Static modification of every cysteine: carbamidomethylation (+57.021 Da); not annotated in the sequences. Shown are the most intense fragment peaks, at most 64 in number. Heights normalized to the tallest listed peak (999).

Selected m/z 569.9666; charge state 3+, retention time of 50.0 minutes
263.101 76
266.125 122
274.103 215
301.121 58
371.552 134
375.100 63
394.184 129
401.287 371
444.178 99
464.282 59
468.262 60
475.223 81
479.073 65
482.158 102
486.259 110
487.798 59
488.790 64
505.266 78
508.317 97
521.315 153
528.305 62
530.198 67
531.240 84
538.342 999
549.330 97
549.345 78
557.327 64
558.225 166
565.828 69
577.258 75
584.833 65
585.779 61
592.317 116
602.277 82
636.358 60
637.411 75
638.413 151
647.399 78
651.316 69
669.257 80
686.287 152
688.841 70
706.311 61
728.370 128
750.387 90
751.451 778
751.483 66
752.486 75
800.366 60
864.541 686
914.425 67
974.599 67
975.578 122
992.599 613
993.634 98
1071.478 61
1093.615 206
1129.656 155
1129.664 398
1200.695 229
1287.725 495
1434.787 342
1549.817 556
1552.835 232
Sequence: SADFSAHQLNVHLLR, high
Modified residues: none; Elemental formula: C75H118N24O22; Monoisotopic mass: 1706.8853 Da; Error: -4.3 ppm; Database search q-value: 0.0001; Precursor neutral mass: 1706.878 Da; Order taken from the database: S1-A2, L13-R15
Fragment assignments:
y3	401.287
y4	538.342
y5	637.411
y6	751.451
y7	864.541
y8	992.599
y9	1129.656
y10	1200.695
y11	1287.725
y12	1434.787
y13	1549.817
b3	274.103
b10	1071.478
b11^2	585.779
y4-NH3	521.315
y8-NH3	975.578
b11-NH3^2	577.258
int DF	263.101
int HQ	266.125

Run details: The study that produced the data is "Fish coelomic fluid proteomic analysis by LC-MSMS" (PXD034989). Proteolysis was carried out with trypsin. The spectra were recorded on timsTOF Pro.